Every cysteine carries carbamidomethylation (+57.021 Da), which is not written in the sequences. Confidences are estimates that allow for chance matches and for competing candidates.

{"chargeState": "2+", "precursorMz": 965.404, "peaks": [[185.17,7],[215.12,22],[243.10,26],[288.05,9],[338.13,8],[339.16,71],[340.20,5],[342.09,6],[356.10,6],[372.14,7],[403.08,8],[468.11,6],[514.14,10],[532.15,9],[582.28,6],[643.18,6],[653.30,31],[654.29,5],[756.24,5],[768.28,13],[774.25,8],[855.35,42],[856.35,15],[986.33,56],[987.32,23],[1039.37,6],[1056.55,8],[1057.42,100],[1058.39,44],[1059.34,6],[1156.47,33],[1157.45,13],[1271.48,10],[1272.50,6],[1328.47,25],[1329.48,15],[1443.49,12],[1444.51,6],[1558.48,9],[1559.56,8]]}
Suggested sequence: LEEDDGDVAMSDAQDGPR[+10.0083] (firm, 99%)
Modified residues: a heavy SILAC label on R18
Calculated mass: 1928.7933 Da
Intensity explained: 88%
Bonds covered: 14 of 17
Taxon: Homo sapiens
Residues whose order the peaks leave open: L1-E2, Q14-D15, G16-P17
Interpreted peaks:
y1	185.17
y3	339.16
y5	582.28
y6	653.30
y7	768.28
y8	855.35
y9	986.33
y10	1057.42
y11	1156.47
y12	1271.48
y13	1328.47
y14	1443.49
y15	1558.48
b2	243.10
b3	372.14
b7	774.25
y10-18	1039.37
b7-18	756.24
a2	215.12
y6+i	654.29
y8+i	856.35
y9+i	987.32
y10+i	1058.39
y11+i	1157.45
y12+i	1272.50
y13+i	1329.48
y14+i	1444.51
y15+i	1559.56

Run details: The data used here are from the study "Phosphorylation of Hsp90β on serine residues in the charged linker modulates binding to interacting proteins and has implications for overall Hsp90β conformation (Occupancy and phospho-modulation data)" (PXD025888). Organism: Homo sapiens. Analysis was carried out on Orbitrap Fusion. Fragment m/z values are accurate only to about 0.5.